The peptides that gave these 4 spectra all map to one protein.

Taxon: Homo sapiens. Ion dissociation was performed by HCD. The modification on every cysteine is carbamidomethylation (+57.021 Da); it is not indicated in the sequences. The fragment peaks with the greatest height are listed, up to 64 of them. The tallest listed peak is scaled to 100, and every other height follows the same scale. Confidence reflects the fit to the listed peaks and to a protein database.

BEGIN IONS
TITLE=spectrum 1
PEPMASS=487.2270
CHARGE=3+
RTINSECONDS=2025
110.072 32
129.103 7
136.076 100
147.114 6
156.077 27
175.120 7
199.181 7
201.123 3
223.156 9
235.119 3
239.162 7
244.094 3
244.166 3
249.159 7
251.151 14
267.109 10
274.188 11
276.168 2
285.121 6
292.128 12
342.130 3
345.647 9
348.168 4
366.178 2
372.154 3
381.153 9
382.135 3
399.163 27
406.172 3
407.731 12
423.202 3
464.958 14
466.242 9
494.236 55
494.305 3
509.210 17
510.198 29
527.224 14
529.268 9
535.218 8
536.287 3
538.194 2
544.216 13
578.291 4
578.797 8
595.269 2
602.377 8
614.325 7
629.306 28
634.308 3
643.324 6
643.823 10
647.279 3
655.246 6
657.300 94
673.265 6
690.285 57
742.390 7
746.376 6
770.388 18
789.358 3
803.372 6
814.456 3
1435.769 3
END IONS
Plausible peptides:
1. HIDGAYIYQNEH (0.99)
Fragment annotation:
immonium H: 110.072
immonium Y: 136.076
y(1): 156.077
a(2): 223.156
internal NE: 244.094
b(2): 251.151
y(2)-H2O: 267.109
y(2): 285.121
internal YQ: 292.128
y(5)++: 345.647
b(3)-H2O: 348.168
b(3): 366.178
internal QNE: 372.154
y(3)-H2O: 381.153
y(3)-NH3: 382.135
y(3): 399.163
internal YQN: 406.172
b(4): 423.202
a(5): 466.242
b(5): 494.236
y(4)-H2O: 509.210
y(4)-NH3: 510.198
y(4): 527.224
internal YQNE: 535.218
a(6): 629.306
b(6): 657.300
y(5)-NH3: 673.265
y(5): 690.285
a(7): 742.390
b(7): 770.388
y(6): 803.372

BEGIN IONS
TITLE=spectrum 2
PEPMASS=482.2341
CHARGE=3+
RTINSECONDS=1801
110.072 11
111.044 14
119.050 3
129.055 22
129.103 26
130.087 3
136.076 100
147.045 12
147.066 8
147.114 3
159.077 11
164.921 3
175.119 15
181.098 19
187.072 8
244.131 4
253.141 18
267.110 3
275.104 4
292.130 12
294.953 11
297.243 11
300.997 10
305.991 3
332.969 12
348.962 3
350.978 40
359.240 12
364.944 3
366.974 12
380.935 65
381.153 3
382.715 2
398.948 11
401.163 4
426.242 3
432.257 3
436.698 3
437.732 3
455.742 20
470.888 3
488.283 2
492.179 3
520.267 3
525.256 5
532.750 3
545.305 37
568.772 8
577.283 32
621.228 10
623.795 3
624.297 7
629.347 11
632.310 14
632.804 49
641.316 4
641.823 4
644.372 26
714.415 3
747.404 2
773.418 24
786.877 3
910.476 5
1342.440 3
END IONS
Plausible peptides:
1. YQNEHEVGEAIR (0.99)
Fragment annotation:
immonium H: 110.072
immonium Y: 136.076
internal GE-CO: 159.077
y(1): 175.119
internal GE: 187.072
internal EH: 267.110
b(2)-NH3: 275.104
b(2): 292.130
y(3): 359.240
internal NEH: 381.153
b(6)++: 401.163
y(8)++: 455.742
y(4): 488.283
y(9)++: 520.267
y(5): 545.305
y(10)-NH3++: 568.772
y(10)++: 577.283
y(11)-H2O++: 632.310
y(11)-NH3++: 632.804
y(11)++: 641.316
y(11)++ isotope: 641.823
y(6): 644.372
y(7): 773.418
y(8): 910.476

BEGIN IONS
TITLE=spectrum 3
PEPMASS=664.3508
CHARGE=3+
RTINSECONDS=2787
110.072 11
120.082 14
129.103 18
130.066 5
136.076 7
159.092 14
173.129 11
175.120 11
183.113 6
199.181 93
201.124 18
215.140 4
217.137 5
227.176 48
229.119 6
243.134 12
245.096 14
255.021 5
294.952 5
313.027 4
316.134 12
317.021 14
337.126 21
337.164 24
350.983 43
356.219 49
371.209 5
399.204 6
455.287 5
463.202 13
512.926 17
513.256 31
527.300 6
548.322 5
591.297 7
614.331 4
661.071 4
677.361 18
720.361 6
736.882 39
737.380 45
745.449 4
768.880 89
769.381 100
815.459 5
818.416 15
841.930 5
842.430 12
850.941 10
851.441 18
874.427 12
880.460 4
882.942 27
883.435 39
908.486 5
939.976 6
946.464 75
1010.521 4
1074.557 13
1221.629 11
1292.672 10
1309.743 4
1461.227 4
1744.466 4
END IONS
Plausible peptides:
1. IIEVPM(+15.99)AFKPGDEIYPR (0.99)
Fragment annotation:
immonium F: 120.082
immonium Y: 136.076
y(1): 175.120
a(2): 199.181
internal EV-CO: 201.124
internal IE-CO: 215.140
b(2): 227.176
internal EV: 229.119
internal IE: 243.134
internal PM(+15.99): 245.096
internal PM(+15.99)A: 316.134
b(3): 356.219
b(4): 455.287
internal PM(+15.99)AF: 463.202
y(4): 548.322
internal PM(+15.99)AFK: 591.297
y(5): 677.361
y(12)++: 720.361
y(13)-CH4SO++: 736.882
y(13)-CH4SO++ isotope: 737.380
y(13)++: 768.880
y(13)++ isotope: 769.381
y(14)++: 818.416
y(15)-CH4SO++: 850.941
b(15)-H2O++: 851.441
y(15)-NH3++: 874.427
y(15)++: 882.942
y(8): 946.464
y(9): 1074.557
y(10): 1221.629
y(11): 1292.672

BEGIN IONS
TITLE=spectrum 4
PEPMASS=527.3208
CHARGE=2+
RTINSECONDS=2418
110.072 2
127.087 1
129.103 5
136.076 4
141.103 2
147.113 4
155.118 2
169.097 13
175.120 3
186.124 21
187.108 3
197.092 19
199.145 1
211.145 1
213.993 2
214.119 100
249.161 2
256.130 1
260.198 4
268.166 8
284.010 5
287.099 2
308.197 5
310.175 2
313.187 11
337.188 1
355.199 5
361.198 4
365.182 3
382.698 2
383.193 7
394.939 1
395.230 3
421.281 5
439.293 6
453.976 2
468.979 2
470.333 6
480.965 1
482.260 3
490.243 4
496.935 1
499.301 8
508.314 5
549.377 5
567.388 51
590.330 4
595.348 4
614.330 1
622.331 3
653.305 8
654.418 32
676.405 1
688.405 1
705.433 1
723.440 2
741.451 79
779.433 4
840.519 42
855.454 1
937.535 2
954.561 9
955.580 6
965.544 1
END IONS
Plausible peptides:
1. VNVSSPPLLK (0.99)
Fragment annotation:
y(1)-H2O: 129.103
y(1): 147.113
internal VS-H2O: 169.097
a(2): 186.124
internal VS: 187.108
b(2)-NH3: 197.092
internal PL: 211.145
b(2): 214.119
y(2): 260.198
internal PPL: 308.197
b(3): 313.187
b(4)-NH3: 383.193
internal SPPL: 395.230
internal PPLL: 421.281
y(4): 470.333
y(5): 567.388
y(6): 654.418
y(7)-H2O: 723.440
y(7): 741.451
y(8): 840.519
y(9)-NH3: 937.535
y(9): 954.561

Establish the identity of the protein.
Aldo-keto reductase family 1 member D1 (AKR1D1, P51857).

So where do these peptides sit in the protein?
HIDGAYIYQNEH (51-62), YQNEHEVGEAIR (58-69), IIEVPMAFKPGDEIYPR (118-134), VNVSSPPLLK (231-240).

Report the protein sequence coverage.
46 of 326 amino acid residues (14%).